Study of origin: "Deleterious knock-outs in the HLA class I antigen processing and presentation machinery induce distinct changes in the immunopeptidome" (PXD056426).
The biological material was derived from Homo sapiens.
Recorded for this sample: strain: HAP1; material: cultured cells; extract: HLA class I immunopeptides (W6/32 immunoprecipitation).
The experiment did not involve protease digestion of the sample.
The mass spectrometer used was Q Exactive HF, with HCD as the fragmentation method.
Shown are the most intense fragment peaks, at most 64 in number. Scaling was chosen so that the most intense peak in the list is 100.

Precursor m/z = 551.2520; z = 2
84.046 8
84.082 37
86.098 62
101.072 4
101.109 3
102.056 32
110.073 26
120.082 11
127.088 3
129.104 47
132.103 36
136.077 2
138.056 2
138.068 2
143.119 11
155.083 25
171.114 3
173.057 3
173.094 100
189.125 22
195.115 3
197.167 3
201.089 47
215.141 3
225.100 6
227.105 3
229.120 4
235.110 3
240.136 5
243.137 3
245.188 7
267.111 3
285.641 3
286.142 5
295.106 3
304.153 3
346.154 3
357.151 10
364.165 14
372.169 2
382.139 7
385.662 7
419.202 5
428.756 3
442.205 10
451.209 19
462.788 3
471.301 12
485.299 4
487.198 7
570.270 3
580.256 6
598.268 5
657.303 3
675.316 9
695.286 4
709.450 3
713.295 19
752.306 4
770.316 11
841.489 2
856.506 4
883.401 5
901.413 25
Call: AEPEHSFDGL
Certainty: very strong, 99%
Also possible: none found
Monoisotopic mass: 1100.4775 Da; Precursor error: +10.9 ppm; Bonds covered: 5 of 9; Protein's organism: Homo sapiens; Observed mass: 1100.489 Da; Order taken from the database: A1-E2, P3-E4, H5-F7
Peak assignments: {"imm(E-H2O)": 84.046, "imm(L/I)": 86.098, "imm(E)": 102.056, "imm(H)": 110.073, "imm(F)": 120.082, "y(1)": 132.103, "y(2)-H2O": 171.114, "internal DG": 173.057, "a(2)": 173.094, "y(2)": 189.125, "b(2)": 201.089, "internal HS": 225.100, "internal EP": 227.105, "internal SF": 235.110, "internal EH": 267.111, "y(3)-H2O": 286.142, "y(3)": 304.153, "internal PEH-H2O": 346.154, "internal PEH": 364.165, "internal HSF": 372.169, "y(8)-H2O++": 442.205, "internal HSFD": 487.198, "internal PEHSF": 598.268, "y(6)-H2O": 657.303, "y(6)": 675.316, "internal PEHSFD": 713.295, "y(8)-H2O": 883.401, "y(8)": 901.413}